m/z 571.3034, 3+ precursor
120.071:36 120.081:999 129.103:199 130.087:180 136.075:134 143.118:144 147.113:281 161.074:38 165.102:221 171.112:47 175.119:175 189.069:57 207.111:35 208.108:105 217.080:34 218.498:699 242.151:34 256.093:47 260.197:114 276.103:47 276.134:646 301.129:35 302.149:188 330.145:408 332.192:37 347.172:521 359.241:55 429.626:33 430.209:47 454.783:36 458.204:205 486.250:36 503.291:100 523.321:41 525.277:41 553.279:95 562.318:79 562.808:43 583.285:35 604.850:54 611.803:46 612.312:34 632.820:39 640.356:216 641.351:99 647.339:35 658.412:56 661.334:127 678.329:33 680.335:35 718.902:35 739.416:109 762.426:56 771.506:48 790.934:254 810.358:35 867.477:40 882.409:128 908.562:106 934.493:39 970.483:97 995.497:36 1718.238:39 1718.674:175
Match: MGSEVYHHLK(cam)NVIK
Est. probability: 70%
Other possibilities: none in contention
Fragment assignments:
147.113	y1
260.197	y2
658.412	y5
771.506	y6
908.562	y7
454.783	y7^2
523.321	y8^2
604.850	y9^2
718.902	y11^2
762.426	y12^2
790.934	y13^2
189.069	b2
276.103	b3
129.103	y1-18
130.087	y1-17
161.074	a2
136.075	imm Y

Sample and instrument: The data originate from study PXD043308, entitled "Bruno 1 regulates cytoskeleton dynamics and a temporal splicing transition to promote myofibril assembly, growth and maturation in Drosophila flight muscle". Sample origin: Drosophila melanogaster. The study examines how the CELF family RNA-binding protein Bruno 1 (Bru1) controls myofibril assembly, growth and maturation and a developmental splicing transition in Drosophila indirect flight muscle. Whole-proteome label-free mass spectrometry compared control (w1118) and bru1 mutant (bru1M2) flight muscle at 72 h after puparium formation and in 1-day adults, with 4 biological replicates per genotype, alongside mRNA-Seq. The sample: material: flight muscle. Protease used: trypsin. Fragmentation: HCD; instrument: Q Exactive HF.